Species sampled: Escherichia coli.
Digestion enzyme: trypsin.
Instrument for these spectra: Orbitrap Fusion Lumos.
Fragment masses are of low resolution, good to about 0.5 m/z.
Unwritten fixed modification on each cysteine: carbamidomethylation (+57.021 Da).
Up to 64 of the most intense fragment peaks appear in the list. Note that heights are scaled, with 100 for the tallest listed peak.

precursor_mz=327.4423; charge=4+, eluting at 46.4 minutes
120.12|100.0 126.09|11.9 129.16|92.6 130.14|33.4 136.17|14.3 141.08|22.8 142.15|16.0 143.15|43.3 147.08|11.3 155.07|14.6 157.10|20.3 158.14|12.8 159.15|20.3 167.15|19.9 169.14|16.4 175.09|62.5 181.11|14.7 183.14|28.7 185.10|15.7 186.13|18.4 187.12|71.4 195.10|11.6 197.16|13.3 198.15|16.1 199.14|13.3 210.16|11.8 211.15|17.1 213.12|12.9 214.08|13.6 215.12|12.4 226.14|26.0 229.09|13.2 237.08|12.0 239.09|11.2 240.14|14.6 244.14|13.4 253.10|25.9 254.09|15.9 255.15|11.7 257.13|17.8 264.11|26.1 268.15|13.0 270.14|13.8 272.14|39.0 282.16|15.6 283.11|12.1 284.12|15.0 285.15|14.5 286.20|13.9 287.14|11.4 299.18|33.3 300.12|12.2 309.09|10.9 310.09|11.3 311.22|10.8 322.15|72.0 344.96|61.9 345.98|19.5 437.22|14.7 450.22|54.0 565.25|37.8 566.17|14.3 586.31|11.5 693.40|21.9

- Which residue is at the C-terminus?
  Lysine, i.e. K.

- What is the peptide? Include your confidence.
  TLAASGIKDFRK
Confidence: 99%

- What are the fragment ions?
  {"imm(F)": 120.12, "y1-H2O": 129.16, "a2": 187.12, "y3": 450.22, "y4": 565.25, "y5": 693.40, "y4 13C": 566.17, "b3-H2O": 268.15, "y1": 147.08}

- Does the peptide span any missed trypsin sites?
  2 left uncut: after K8 and R11.